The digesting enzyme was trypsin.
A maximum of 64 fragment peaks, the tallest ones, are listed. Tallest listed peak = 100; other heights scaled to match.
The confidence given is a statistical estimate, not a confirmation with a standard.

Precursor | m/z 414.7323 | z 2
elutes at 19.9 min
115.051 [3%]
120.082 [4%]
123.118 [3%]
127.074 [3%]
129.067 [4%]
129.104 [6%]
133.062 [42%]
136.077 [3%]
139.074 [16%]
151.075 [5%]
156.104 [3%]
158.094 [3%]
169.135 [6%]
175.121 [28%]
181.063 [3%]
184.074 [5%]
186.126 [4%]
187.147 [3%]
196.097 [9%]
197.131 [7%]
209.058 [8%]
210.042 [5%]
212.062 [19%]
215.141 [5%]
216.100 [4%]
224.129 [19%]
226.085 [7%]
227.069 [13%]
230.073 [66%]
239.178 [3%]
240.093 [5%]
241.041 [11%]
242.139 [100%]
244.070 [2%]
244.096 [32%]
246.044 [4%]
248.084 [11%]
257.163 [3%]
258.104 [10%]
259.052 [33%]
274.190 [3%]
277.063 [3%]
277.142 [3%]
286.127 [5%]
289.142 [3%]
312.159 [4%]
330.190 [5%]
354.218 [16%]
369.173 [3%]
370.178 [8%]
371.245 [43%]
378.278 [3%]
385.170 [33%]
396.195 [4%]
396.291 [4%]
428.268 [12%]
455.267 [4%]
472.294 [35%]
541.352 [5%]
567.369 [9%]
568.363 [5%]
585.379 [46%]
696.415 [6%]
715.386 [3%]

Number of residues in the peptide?
Residue count: 7.

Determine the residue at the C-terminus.
Arginine, symbol R.

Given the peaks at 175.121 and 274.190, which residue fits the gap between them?
The residue mass of valine (V) is 99.068, which matches the gap of 99.069.

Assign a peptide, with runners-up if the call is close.
DQLTPVR
Conf.: very high, 98%
Other possibilities: none close

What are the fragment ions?
175.121 y1; 274.190 y2; 371.245 y3; 472.294 y4; 585.379 y5; 244.096 b2; 158.094 y1-NH3; 257.163 y2-NH3; 354.218 y3-NH3; 455.267 y4-NH3; 567.369 y5-H2O; 696.415 y6-NH3; 226.085 b2-H2O; 227.069 b2-NH3; 216.100 a2

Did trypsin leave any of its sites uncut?
None present.

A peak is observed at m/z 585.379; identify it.
That's y5 at m/z 585.379, in other words the last 5 residues (LTPVR), charge 1+.